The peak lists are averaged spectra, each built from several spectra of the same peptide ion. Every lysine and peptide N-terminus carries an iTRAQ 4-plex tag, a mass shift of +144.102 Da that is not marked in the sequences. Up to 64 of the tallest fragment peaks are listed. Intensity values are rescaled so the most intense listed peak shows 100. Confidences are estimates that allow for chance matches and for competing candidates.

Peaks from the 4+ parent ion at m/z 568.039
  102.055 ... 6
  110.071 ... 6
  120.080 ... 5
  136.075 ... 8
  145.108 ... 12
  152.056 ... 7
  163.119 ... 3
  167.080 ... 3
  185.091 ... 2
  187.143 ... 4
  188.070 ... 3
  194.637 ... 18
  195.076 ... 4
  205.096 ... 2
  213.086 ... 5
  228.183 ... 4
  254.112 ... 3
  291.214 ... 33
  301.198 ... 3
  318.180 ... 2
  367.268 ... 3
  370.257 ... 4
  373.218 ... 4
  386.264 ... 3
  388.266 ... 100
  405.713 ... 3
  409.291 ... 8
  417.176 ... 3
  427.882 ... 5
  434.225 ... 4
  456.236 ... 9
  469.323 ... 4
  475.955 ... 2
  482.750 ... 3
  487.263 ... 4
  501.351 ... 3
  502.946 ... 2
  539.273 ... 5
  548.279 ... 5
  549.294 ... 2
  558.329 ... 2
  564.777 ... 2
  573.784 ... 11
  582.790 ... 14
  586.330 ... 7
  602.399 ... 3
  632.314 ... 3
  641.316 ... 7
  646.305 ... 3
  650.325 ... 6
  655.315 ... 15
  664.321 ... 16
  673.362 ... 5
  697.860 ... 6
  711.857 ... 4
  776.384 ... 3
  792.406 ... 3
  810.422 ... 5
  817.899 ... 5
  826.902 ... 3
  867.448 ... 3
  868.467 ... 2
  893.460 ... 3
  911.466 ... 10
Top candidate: LDNVSHTPS(+79.97)SYIETLPK (about even) or LDNVSHTPSS(+79.97)YIETLPK (about even)
Ions assigned under the best match: {"388.266": "y(2)", "291.214": "y(1)", "194.637": "y(2)++", "664.321": "b(11)-H3PO4++", "582.790": "b(10)-H3PO4++", "145.108": "cleaved tag", "911.466": "b(7)", "456.236": "b(7)++", "136.075": "imm. Y", "586.330": "b(4)", "110.071": "imm. H", "102.055": "imm. E", "539.273": "b(9)-H3PO4++", "673.362": "b(5)", "810.422": "b(6)", "487.263": "b(3)", "373.218": "b(2)", "370.257": "y(2)-H2O", "893.460": "b(7)-H2O", "602.399": "y(4)", "501.351": "y(3)", "405.713": "b(6)++", "792.406": "b(6)-H2O", "558.329": "a(4)"}

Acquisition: The origin of the sample is Mus musculus. The fragmentation method was HCD.